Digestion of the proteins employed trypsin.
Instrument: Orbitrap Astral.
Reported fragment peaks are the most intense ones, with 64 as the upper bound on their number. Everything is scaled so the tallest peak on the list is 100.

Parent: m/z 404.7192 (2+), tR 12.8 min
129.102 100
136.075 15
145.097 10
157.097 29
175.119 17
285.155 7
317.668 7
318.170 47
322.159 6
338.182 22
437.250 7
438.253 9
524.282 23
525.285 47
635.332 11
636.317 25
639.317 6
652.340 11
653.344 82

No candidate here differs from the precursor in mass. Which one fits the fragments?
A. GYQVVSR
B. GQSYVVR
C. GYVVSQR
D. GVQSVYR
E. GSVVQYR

GVQSVYR, labeled D. Number of matched b and y ions: 1 for A, 1 for B, 1 for C, 7 for D and 2 for E.

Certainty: almost certain
Matched peaks: 129.10 -> a2+ | 136.08 -> Y immonium | 157.10 -> b2+ | 175.12 -> y1+ | 285.16 -> b3+ | 317.67 -> y5-H2O++ | 338.18 -> y2+ | 437.25 -> y3+ | 524.28 -> y4+ | 652.34 -> y5+